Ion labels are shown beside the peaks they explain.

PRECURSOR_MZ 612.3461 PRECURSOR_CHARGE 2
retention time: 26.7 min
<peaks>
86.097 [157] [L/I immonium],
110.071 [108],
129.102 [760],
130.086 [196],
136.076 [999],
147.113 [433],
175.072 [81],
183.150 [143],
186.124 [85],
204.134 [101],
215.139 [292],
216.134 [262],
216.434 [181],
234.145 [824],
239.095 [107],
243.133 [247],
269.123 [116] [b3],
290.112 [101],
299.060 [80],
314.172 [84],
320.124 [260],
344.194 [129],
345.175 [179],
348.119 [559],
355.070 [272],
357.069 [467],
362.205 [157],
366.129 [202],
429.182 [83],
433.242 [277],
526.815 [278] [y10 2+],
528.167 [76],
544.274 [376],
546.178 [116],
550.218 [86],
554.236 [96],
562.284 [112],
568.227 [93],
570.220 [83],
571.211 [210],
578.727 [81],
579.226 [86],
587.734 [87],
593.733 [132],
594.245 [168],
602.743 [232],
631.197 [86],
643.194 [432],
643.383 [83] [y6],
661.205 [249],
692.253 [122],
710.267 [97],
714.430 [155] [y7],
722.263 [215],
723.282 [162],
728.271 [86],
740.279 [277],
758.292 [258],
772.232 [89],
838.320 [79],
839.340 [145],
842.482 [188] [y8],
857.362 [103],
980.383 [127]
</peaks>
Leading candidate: GNPIQASGKVPR
ID confidence: 90%
Monoisotopic mass: 1222.6782 Da; Precursor error: -0.5 ppm; Intensity explained: 7%; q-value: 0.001; Source protein: 3'-5' exoribonuclease HELZ2 (Helz2, E9QAM5); Order taken from the database: G1-N2, S7-R12

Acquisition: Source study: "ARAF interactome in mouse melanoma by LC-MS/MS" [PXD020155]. This one is from Mus musculus. Conditions of this sample: strain: NRAS-mutated mouse melanoma cells; material: cultured melanoma cells; medium: HAM F-12 with 10% fetal bovine serum; extract: anti-ARAF immunoprecipitation, on-bead tryptic digest. The proteins had been digested by trypsin. Precursors were fragmented using HCD; instrument: Q Exactive HF-X.